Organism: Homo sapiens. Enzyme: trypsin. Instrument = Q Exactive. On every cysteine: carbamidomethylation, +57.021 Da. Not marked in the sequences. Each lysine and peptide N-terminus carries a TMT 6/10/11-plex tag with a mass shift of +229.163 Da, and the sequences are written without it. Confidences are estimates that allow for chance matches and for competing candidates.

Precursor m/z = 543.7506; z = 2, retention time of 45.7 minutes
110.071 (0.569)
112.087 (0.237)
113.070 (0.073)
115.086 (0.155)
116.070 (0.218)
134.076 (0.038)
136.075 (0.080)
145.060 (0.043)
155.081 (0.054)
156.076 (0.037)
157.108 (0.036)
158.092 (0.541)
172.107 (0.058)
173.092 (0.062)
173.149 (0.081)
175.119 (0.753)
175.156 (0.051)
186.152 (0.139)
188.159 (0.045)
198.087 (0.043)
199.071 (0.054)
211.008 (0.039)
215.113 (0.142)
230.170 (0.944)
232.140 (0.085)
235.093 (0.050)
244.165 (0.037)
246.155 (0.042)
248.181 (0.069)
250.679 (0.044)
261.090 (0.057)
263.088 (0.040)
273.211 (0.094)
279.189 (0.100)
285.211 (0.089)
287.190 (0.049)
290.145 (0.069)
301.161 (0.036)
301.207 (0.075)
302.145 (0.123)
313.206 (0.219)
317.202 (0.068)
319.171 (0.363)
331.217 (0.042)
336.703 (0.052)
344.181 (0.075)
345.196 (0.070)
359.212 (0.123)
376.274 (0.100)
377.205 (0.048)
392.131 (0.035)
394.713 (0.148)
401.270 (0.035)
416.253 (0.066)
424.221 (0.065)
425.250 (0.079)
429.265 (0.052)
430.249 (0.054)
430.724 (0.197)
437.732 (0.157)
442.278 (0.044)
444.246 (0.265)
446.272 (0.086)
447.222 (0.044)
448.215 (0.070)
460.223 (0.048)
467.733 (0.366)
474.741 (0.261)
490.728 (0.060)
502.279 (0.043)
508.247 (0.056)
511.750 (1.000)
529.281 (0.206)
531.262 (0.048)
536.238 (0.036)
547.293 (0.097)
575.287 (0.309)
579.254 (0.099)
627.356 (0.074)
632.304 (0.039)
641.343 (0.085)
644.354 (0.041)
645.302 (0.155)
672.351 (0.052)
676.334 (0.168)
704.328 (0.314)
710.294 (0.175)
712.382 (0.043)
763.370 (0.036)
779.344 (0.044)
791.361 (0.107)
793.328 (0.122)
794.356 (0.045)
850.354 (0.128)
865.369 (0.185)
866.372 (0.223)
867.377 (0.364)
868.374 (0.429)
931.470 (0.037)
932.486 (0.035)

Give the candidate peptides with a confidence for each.
1) M[+15.9949]MMQ[+0.9840]SGR (99%)

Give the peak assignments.
175.119: y1, 232.140: y2, 319.171: y3, 448.215: y4, 579.254: y5, 710.294: y6, 377.205: b1, 508.247: b2, 157.108: y1-18, 158.092: y1-17, 215.113: y2-17, 301.161: y3-18, 302.145: y3-17, 444.246: b2-64, 575.287: b3-64, 704.328: b4-64, 791.361: b5-64, 511.750: precursor-64^2, 112.087: imm R-17, 230.170: whole tag

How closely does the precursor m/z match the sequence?
The error is -0.4 ppm relative to the theoretical m/z of 543.7508.

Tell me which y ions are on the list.
y1, y2, y3, y4, y5 and y6.

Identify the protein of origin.
ADP/ATP translocase 1 (SLC25A4, P12235), residues 238 to 244; the same sequence is also encoded elsewhere (other genes: 2).

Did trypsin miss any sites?
No missed sites.